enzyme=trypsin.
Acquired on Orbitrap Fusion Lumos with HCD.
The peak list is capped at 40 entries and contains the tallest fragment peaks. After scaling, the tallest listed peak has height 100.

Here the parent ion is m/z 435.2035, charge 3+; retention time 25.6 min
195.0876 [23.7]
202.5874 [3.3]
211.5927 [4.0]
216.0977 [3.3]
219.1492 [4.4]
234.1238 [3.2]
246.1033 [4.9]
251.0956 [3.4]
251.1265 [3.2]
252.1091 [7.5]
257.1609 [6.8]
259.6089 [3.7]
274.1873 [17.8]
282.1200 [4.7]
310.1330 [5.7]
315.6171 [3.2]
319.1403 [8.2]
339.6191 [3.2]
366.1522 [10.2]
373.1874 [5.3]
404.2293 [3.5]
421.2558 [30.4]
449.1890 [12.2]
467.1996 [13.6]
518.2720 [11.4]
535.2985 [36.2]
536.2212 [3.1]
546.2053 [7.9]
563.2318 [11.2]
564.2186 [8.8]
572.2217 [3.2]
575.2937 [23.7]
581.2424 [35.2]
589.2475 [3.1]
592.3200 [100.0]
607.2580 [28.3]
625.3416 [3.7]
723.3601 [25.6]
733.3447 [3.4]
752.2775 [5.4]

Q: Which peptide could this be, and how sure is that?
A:
1. GHGNTNMGNFVR (prob. 99%)

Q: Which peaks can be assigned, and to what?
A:
mz,ion
195.0876,b2
216.0977,NT internal
252.1091,b3
257.1609,y2-NH3
274.1873,y2
282.1200,b6-H2O++
319.1403,GNF internal
366.1522,b4
404.2293,y3-NH3
421.2558,y3
449.1890,b5-H2O
467.1996,b5
518.2720,y4-NH3
535.2985,y4
563.2318,b6-H2O
564.2186,b6-NH3
575.2937,y5-NH3
581.2424,b6
592.3200,y5
723.3601,y6
752.2775,b8-NH3

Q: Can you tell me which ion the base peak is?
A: Peak at m/z 592.3200, assigned y5: the last 5 residues (GNFVR), charge 1+.

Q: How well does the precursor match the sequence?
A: The calculated m/z equals 435.2035; accordingly, the error equals -0.1 ppm.

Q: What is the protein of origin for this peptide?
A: Glucosidase 2 subunit beta (CTHT_0046400, G0S9M2, Chaetomium thermophilum), residues 463 to 474.